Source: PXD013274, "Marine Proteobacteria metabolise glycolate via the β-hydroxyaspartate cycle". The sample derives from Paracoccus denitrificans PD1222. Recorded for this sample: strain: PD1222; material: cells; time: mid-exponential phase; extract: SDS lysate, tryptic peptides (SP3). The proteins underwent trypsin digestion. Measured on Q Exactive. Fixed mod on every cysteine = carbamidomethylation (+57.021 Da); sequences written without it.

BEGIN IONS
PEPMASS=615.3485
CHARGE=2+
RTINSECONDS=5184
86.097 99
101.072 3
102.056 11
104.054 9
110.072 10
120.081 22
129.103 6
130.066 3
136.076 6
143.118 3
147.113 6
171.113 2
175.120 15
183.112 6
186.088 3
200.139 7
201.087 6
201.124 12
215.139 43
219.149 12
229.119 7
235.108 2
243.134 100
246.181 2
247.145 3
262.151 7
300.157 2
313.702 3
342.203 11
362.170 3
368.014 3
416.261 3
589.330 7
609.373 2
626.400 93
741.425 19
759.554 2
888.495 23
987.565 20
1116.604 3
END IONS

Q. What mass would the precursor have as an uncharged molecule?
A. From (m/z − 1.00728) × 2 we get 1228.682 Da.

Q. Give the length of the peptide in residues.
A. Residues: 10.

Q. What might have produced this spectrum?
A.
1. IEVFDPILQR - 0.99

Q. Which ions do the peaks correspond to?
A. b2 = 243.134, L/I immonium = 86.097, y5 = 626.400, a2 = 215.139, y7 = 888.495, F immonium = 120.081, y8 = 987.565, y6 = 741.425, y1 = 175.120, int(EV-CO) = 201.124, int(VF-CO) = 219.149, E immonium = 102.056, b3 = 342.203, int(EV) = 229.119, y9 = 1116.604, Q immonium = 101.072, y5++ = 313.702, int(VF) = 247.145, y3 = 416.261, int(VFD) = 362.170, y5-NH3 = 609.373

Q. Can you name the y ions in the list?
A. y1, y3, y5, y6, y7, y8 and y9.

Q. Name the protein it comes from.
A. Uncharacterized protein (Pden_0517, A1AZD5), residues 66 to 75.

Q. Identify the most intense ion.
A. Identity of m/z 243.134: b2 - the first 2 residues (IE), charge 1+.

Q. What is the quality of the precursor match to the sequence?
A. Expected m/z 615.3481; deviation +0.7 ppm.